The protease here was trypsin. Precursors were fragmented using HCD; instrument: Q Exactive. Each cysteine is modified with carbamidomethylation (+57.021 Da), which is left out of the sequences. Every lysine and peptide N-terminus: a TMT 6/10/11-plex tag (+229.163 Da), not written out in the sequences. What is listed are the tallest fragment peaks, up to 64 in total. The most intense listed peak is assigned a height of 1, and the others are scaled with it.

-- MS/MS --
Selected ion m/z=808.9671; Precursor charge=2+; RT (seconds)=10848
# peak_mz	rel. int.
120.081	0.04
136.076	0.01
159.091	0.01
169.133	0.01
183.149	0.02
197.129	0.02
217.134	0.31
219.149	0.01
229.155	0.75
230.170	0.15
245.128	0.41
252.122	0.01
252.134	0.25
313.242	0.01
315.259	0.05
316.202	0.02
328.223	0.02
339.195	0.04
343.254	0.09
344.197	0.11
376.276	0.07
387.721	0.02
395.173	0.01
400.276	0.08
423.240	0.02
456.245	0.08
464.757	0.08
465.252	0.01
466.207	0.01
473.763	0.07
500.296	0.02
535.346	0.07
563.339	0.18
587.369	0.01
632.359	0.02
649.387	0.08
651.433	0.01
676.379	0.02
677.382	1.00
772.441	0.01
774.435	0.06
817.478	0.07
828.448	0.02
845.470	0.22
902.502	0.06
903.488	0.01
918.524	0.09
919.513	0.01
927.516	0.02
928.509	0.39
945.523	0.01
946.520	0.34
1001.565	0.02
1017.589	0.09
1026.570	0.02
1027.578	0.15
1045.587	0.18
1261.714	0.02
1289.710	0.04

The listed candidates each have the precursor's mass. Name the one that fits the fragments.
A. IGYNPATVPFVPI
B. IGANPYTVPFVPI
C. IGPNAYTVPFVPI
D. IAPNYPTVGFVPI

IGYNPATVPFVPI (A). The b and y ion matches total 11 for A, 8 for B, 8 for C and 4 for D.

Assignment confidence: 0.99
Matched peaks:
| m/z | ion |
|---|---|
| 120.081 | immonium F |
| 136.076 | immonium Y |
| 169.133 | internal VP-CO |
| 197.129 | internal VP |
| 217.134 | internal PF-CO |
| 229.155 | y2 |
| 230.170 | whole tag |
| 245.128 | internal PF |
| 315.259 | a1 |
| 328.223 | y3 |
| 343.254 | b1 |
| 344.197 | internal VPF |
| 400.276 | b2 |
| 535.346 | a3 |
| 563.339 | b3 |
| 649.387 | a4 |
| 677.382 | b4 |
| 774.435 | b5 |
| 817.478 | a6 |
| 828.448 | b6-NH3 |
| 845.470 | b6 |
| 918.524 | a7 |
| 928.509 | b7-H2O |
| 946.520 | b7 |
| 1017.589 | a8 |
| 1027.578 | b8-H2O |
| 1045.587 | b8 |
| 1261.714 | a10 |
| 1289.710 | b10 |